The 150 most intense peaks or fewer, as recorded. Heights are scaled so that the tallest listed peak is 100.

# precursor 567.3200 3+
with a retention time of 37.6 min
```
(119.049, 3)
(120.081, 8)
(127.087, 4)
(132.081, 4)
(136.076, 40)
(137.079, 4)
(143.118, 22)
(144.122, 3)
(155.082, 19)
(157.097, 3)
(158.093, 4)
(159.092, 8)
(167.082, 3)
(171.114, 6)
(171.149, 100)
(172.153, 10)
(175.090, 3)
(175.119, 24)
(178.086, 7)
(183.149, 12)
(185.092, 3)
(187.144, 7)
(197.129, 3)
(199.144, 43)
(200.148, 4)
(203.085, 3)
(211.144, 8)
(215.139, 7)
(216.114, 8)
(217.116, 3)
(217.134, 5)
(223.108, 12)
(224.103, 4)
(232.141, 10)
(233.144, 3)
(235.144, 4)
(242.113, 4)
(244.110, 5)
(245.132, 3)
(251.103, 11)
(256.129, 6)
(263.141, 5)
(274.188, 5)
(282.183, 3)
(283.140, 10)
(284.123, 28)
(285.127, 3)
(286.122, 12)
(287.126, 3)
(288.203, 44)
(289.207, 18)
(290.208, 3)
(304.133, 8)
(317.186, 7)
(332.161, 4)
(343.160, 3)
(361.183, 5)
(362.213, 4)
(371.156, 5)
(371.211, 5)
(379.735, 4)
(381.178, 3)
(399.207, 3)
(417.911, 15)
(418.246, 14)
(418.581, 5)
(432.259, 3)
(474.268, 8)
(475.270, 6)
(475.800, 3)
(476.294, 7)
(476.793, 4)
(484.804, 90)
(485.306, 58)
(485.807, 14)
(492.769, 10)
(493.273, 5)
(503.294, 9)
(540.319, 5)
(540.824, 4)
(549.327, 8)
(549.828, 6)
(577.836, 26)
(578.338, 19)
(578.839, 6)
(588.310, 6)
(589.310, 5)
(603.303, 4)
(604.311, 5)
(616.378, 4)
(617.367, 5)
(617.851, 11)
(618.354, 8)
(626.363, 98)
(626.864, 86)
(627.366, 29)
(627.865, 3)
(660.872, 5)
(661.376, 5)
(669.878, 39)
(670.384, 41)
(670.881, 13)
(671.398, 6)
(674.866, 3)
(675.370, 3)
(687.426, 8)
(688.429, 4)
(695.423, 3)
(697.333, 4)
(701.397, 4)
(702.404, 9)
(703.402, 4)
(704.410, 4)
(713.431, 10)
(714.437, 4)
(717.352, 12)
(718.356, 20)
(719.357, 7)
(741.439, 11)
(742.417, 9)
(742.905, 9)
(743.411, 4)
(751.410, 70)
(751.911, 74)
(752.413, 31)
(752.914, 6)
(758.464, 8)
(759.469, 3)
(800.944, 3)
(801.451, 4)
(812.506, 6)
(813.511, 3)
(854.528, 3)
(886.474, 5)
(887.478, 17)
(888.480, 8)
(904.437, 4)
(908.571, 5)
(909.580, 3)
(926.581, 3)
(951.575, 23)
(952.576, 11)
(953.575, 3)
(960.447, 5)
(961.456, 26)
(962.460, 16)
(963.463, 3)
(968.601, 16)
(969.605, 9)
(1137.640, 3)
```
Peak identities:
175.119: y1
274.188: y2
687.426: y6
758.464: y7
379.735: y7 2+
968.601: y9
484.804: y9 2+
549.327: y10 2+
577.836: y11 2+
626.363: y12 2+
669.878: y13 2+
751.410: y14 2+
800.944: y15 2+
199.144: b2
158.093: y1-NH3
741.439: y7-NH3
854.528: y8-NH3
951.575: y9-NH3
475.800: y9-H2O 2+
476.294: y9-NH3 2+
540.319: y10-H2O 2+
1137.640: y11-NH3
617.851: y12-NH3 2+
660.872: y13-H2O 2+
171.149: a2
127.087: internal PG-CO
155.082: internal PG
157.097: internal SP-CO
167.082: internal SP-H2O
183.149: internal PL-CO
185.092: internal SP
211.144: internal PL
223.108: internal YS-CO
224.103: internal SPG-H2O
235.144: internal VY-CO
242.113: internal SPG
251.103: internal YS
263.141: internal VY
282.183: internal PLA
284.123: internal PGE
371.156: internal SPGE
381.178: internal PGEP
136.076: Y immonium
137.079: Y immonium isotope
172.153: a2 isotope
200.148: b2 isotope
285.127: internal PGE isotope
476.793: y9-NH3 2+ isotope
485.306: y9 2+ isotope
485.807: y9 2+ 2nd isotope
540.824: y10-H2O 2+ isotope
549.828: y10 2+ isotope
578.338: y11 2+ isotope
578.839: y11 2+ 2nd isotope
618.354: y12-NH3 2+ isotope
626.864: y12 2+ isotope
627.366: y12 2+ 2nd isotope
627.865: y12 2+ 3rd isotope
661.376: y13-H2O 2+ isotope
670.384: y13 2+ isotope
670.881: y13 2+ 2nd isotope
688.429: y6 isotope
751.911: y14 2+ isotope
752.413: y14 2+ 2nd isotope
752.914: y14 2+ 3rd isotope
759.469: y7 isotope
801.451: y15 2+ isotope
952.576: y9-NH3 isotope
953.575: y9-NH3 2nd isotope
969.605: y9 isotope
Peptide: VVYSPGEPLAGTVRVR
Confidence: 0.99
Precursor error: -2.1 ppm | Intensity explained: 68% | Cleavages seen: 11 of 15 | Source protein: Arrestin domain-containing protein 1 (ARRDC1, Q8N5I2) | Protein positions: 16-31 | Taxon: Homo sapiens | Stretches of unproven order: P8-L9, G11-R14

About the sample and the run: Taxonomy: Homo sapiens. Digestion of the proteins employed trypsin. Fragmentation was carried out by HCD.